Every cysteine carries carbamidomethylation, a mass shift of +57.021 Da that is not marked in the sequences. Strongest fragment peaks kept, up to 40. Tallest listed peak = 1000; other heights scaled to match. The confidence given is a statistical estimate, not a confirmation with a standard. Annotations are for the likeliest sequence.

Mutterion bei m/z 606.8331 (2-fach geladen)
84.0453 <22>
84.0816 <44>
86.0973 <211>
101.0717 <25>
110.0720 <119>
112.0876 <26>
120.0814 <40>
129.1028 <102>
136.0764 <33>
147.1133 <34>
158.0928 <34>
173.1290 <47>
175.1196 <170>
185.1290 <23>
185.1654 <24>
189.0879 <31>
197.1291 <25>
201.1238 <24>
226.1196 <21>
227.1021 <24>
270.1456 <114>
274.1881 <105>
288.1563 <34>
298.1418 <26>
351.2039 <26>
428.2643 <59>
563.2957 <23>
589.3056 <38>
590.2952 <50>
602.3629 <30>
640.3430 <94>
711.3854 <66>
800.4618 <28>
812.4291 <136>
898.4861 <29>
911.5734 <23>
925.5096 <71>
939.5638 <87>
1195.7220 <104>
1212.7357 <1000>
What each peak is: y1 +R 175.12, y4 +GVP 428.26, y6 +PD 640.34, y7 +A 711.39, y8 +T 812.43, y9 +I 925.51, b2 +TS 189.09, b3 +V 288.16, y1-NH3 158.09, b3-H2O 270.15, immonium L/I 86.10, immonium R-NH3 112.09
Best hit: TSVITAPDGVPR (very strong)
Modified residues: none | Theoretical neutral mass: 1211.6510 Da | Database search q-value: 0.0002 | Source protein: DNA-3-methyladenine glycosylase 1 (tag, A0ABY3YZE7) | Measured neutral mass: 1211.652 Da | Order not fixed by the main ion series: T1-S2, P7-D8, G9-P11

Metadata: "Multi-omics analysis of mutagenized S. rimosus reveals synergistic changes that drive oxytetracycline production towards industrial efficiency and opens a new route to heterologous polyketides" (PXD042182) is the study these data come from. Species: Streptomyces rimosus subsp. rimosus. Recorded for this sample: material: cells. Digestion enzyme: trypsin. Instrument for these spectra: Q Exactive HF. Charge deconvolution was applied to those fragments whose charge was readable.